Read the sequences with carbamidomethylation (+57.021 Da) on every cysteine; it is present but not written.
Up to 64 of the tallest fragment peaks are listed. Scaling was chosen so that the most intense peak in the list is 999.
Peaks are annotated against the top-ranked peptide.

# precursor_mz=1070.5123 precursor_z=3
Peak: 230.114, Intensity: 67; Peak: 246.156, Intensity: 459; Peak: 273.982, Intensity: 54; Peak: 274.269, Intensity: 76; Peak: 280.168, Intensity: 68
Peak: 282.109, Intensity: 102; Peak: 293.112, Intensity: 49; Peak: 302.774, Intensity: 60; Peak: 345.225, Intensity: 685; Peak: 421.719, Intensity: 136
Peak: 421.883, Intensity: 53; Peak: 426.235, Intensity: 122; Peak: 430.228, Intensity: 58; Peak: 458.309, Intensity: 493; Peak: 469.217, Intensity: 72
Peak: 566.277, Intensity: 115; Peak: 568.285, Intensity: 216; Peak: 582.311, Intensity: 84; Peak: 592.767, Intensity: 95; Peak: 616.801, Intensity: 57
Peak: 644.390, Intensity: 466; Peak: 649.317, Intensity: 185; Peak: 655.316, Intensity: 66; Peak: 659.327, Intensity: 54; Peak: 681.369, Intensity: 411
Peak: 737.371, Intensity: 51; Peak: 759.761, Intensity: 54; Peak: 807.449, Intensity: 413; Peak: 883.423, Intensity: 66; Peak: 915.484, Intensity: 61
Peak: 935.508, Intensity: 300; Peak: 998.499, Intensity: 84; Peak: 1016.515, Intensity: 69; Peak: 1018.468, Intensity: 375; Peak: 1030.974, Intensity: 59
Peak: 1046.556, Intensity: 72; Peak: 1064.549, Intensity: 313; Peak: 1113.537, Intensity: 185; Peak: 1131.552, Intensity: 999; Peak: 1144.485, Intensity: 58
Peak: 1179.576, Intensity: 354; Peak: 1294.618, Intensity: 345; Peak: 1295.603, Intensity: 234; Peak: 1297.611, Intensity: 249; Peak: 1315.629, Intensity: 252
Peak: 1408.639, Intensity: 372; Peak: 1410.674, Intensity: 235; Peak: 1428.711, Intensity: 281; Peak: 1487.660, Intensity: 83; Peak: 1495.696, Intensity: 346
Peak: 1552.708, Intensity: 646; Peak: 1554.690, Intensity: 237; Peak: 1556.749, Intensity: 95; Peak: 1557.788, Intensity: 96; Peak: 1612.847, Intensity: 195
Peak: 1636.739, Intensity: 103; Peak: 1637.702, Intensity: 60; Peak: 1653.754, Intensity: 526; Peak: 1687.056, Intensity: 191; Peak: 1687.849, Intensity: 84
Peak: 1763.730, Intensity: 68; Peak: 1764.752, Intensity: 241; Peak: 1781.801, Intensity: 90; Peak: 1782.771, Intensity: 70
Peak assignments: y2 +AR 246.156, y3 +V 345.225, y4 +I 458.309, y5 +W 644.390, y6 +Y 807.449, y7 +Q 935.508, y8 +E 1064.549, y9 +D 1179.576, y10 +D 1294.618, y11 +N 1408.639, y12 +S 1495.696, y13 +G 1552.708, y14 +T 1653.754, y15 +Q 1781.801, b5 582.311, b6 +V 681.369, b8 +SF 915.484, b9 +T 1016.515, b10 +D 1131.552, b10++ 566.277, b12 +PS 1315.629, b13 +L 1428.711, b14 +Q 1556.749, y8-H2O 1046.556, y14-NH3 1636.739, y15-NH3 1764.752, y18-H2O++ 1030.974, b9-H2O 998.499, b10-H2O 1113.537, b12-H2O 1297.611, b12-H2O++ 649.317, internal-QT 230.114, internal-PSLQ 426.235, internal-SLQT 430.228, internal-PAYH 469.217, internal-PAYHV 568.285, internal-PAYHVS 655.316
Best candidate: IPAYHVSFTDPSLQTGSNDDEQYWIVAR
Chance of being right: 0.99
Modifications: none | Theoretical neutral mass: 3208.5102 Da | Backbone bonds with an ion: 20 of 27 | Precursor neutral mass: 3208.515 Da

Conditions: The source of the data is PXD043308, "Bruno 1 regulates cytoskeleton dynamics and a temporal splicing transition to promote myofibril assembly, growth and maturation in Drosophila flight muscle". The biological source of the sample is Drosophila melanogaster. The proteins had been digested by trypsin. Instrument: Q Exactive HF; fragmentation: HCD.